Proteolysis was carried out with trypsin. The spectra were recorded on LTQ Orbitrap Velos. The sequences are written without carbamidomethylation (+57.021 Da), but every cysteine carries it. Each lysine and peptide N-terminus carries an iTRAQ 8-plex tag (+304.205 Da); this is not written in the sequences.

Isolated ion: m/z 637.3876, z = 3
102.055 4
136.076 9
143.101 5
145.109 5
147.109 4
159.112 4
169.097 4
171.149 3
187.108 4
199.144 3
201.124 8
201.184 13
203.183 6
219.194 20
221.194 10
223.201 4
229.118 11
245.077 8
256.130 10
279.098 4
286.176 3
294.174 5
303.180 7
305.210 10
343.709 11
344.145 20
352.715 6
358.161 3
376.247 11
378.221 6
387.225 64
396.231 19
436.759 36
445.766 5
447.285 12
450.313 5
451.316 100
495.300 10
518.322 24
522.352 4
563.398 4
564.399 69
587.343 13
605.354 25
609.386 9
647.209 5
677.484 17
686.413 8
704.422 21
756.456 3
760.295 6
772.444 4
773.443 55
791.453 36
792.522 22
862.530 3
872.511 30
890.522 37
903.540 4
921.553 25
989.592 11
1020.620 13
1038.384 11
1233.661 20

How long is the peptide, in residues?
It has 13 residues.

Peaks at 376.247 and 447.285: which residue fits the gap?
The gap is 71.038, which matches alanine (A), residue mass 71.037.

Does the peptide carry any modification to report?
No, nothing to report.

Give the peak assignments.
451.316: y1
564.399: y2
677.484: y3
921.553: y5
1020.620: y6
376.247: b1
447.285: b2
518.322: b3
605.354: b4
704.422: b5
791.453: b6
890.522: b7
989.592: b8
1233.661: b10
903.540: y5-H2O
587.343: b4-H2O
686.413: b5-H2O
773.443: b6-H2O
872.511: b7-H2O
862.530: a7
159.112: int. SV-CO
169.097: int. SV-H2O
171.149: int. VV-CO
187.108: int. SV
199.144: int. VV
201.124: int. VE-CO
229.118: int. VE
245.077: int. ED
286.176: int. VSV
344.145: int. VED
358.161: int. EDL
102.055: immonium E
305.210: whole tag

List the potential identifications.
AAASVSVVEDLLK [confident]

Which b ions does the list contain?
b1, b2, b3, b4, b5, b6, b7, b8 and b10.